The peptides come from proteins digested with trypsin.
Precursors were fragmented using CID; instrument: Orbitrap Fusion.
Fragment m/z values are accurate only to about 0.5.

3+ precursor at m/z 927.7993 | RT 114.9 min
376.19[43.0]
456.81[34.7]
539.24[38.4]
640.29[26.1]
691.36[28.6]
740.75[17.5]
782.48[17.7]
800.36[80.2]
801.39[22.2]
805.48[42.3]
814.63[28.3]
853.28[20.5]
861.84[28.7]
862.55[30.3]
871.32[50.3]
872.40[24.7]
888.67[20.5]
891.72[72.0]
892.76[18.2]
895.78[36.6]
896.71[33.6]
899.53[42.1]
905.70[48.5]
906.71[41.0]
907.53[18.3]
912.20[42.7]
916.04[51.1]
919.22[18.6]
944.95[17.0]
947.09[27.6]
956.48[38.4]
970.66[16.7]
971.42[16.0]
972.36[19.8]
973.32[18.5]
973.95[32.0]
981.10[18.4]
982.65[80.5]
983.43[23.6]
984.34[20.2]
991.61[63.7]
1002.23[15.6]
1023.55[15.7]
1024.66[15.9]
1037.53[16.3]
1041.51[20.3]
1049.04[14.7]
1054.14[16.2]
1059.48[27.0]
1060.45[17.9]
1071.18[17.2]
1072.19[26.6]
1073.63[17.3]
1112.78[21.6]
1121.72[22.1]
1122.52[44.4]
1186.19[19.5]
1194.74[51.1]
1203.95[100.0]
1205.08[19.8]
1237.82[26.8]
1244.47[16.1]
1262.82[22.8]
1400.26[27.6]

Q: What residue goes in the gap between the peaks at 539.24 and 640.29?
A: The gap amounts to 101.05; the matching residue is threonine (T) at residue mass 101.05.

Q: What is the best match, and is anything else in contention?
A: {"SIVQGC[Carbamidomethyl]HNSAELIAEISTAC[Carbamidomethyl]TYK[TMT6plex]": "99%"}

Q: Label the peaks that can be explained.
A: 376.19 is y1+, 539.24 is y2+, 640.29 is y3+, 740.75 is b14++, 800.36 is y4+, 801.39 is y4+ iso1, 805.48 is b15++, 861.84 is b16++, 871.32 is y5+, 872.40 is y5+ iso1, 905.70 is b17++, 947.09 is b18-H2O++, 972.36 is y6+, 982.65 is b19-H2O++, 991.61 is b19++, 1041.51 is y7-H2O+, 1059.48 is y7+, 1060.45 is y7+ iso1, 1122.52 is b21++, 1203.95 is b22++

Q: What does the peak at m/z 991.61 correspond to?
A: The annotation at m/z 991.61 is b19++, which stands for the first 19 residues (SIVQGCHNSAELIAEISTA), charge 2+.

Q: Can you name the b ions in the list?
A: b14, b15, b16, b17, b19, b21 and b22.